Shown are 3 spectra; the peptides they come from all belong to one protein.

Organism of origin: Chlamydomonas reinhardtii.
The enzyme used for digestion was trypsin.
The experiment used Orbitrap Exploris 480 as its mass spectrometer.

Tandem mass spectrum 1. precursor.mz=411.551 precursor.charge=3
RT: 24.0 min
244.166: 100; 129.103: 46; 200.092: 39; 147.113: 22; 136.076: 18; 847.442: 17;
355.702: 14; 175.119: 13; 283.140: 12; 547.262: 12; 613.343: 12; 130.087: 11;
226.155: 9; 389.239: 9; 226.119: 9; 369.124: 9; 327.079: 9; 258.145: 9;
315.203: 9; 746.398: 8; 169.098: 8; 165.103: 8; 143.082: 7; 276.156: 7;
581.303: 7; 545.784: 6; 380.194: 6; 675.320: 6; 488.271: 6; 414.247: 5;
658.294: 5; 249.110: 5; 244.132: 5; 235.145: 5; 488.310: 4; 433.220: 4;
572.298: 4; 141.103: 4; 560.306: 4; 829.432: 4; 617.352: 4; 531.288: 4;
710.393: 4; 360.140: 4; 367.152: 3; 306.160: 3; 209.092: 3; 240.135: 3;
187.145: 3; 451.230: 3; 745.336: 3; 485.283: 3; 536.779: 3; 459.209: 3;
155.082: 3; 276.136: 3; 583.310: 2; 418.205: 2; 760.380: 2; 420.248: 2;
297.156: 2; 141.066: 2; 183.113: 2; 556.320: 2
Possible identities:
1. AADKTEEVLEK: 99%
Assignments: 129.103 (y1-18), 130.087 (y1-17), 143.082 (b2), 147.113 (y1), 244.132 (b5^2), 258.145 (y2-18), 276.156 (y2), 360.140 (int. TEE), 389.239 (y3), 459.209 (int. TEEV), 488.271 (y8^2), 488.310 (y4), 536.779 (y9-18^2), 545.784 (y9^2), 572.298 (y10-18^2), 581.303 (y10^2), 617.352 (y5), 745.336 (b7), 746.398 (y6), 829.432 (y7-18), 847.442 (y7)

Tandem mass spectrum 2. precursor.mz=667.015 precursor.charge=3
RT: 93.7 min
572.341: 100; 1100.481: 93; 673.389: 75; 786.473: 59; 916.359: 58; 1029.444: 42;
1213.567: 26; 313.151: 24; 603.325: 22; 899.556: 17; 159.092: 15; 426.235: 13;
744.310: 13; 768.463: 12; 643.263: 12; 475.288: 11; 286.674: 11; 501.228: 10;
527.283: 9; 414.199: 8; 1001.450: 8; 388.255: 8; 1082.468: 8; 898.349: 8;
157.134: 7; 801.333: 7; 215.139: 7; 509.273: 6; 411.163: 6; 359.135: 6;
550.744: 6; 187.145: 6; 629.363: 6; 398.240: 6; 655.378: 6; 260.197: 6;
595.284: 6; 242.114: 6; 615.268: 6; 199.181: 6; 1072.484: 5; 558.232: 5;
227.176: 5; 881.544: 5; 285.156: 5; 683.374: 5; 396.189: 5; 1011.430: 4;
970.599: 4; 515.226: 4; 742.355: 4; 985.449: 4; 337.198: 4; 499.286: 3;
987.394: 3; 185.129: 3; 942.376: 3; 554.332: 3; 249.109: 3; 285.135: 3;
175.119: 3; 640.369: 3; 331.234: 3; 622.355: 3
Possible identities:
1. DGWFHTGDIAILTPSGAIK: 99%
Assignments: 157.134 (int. IA-28), 159.092 (Imm-W), 185.129 (int. IA), 187.145 (int. LT-28), 199.181 (int. IL-28), 215.139 (int. LT), 227.176 (int. IL), 242.114 (int. PSG), 260.197 (y2), 285.135 (int. FH), 286.674 (y6^2), 313.151 (int. PSGA), 331.234 (y3), 337.198 (y7^2), 359.135 (b3), 388.255 (y4), 411.163 (int. HTGD), 426.235 (int. PSGAI), 475.288 (y5), 515.226 (b9^2), 550.744 (b10^2), 554.332 (y6-18), 572.341 (y6), 615.268 (a5), 643.263 (b5), 655.378 (y7-18), 673.389 (y7), 744.310 (b6), 768.463 (y8-18), 786.473 (y8), 801.333 (b7), 881.544 (y9-18), 898.349 (b8-18), 899.556 (y9), 916.359 (b8), 970.599 (y10), 1001.450 (a9), 1011.430 (b9-18), 1029.444 (b9), 1072.484 (a10), 1082.468 (b10-18), 1100.481 (b10), 1213.567 (b11)

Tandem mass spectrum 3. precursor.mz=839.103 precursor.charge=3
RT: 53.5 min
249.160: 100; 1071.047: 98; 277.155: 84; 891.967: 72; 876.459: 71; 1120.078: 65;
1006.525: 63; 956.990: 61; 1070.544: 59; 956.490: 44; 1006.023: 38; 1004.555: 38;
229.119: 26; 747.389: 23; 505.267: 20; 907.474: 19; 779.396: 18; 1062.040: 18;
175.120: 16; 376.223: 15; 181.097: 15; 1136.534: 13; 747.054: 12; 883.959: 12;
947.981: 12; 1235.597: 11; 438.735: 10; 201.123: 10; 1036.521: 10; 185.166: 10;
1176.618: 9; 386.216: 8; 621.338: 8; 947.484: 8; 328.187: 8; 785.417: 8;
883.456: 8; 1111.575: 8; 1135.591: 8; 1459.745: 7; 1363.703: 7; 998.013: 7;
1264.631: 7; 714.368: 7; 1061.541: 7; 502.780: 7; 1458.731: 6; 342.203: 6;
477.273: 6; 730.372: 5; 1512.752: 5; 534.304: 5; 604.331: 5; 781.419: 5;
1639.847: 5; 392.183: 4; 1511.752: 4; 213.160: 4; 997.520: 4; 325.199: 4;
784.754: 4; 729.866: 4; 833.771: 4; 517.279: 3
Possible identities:
1. YLVEVEPARPANGDKPSASPVYR: 99%
Assignments: 175.120 (y1), 185.166 (int. LV-28), 201.123 (int. VE-28), 213.160 (int. LV), 229.119 (int. VE), 249.160 (a2), 277.155 (b2), 325.199 (int. PAR), 328.187 (int. VEV), 342.203 (int. LVE), 376.223 (b3), 438.735 (y8^2), 477.273 (a4), 502.780 (y9^2), 505.267 (b4), 517.279 (y4-17), 534.304 (y4), 604.331 (b5), 621.338 (y5), 729.866 (y14^2), 730.372 (y14^2 isotope), 747.054 (y21^3), 747.389 (y21^3 isotope), 784.754 (y22^3), 876.459 (y8), 883.456 (b8-18), 891.967 (y17^2), 947.484 (y18-18^2), 947.981 (b18^2), 956.490 (y18^2), 956.990 (y18^2 isotope), 1004.555 (y9), 1006.023 (y19^2), 1006.525 (y19^2 isotope), 1061.541 (y20-18^2), 1062.040 (y20-17^2), 1070.544 (y20^2), 1071.047 (y20^2 isotope), 1111.575 (y21-17^2), 1120.078 (y21^2), 1458.731 (y14), 1459.745 (y14 isotope), 1511.752 (b14), 1512.752 (b14 isotope), 1639.847 (b15)

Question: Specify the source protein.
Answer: Long-chain-fatty-acid--CoA ligase (CHLRE_13g566650v5, A0A2K3CZB0).

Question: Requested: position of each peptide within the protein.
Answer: YLVEVEPARPANGDKPSASPVYR (9-31), AADKTEEVLEK (487-497), DGWFHTGDIAILTPSGAIK (498-516).

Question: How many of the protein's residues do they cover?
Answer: 8% (53 of 686 residues).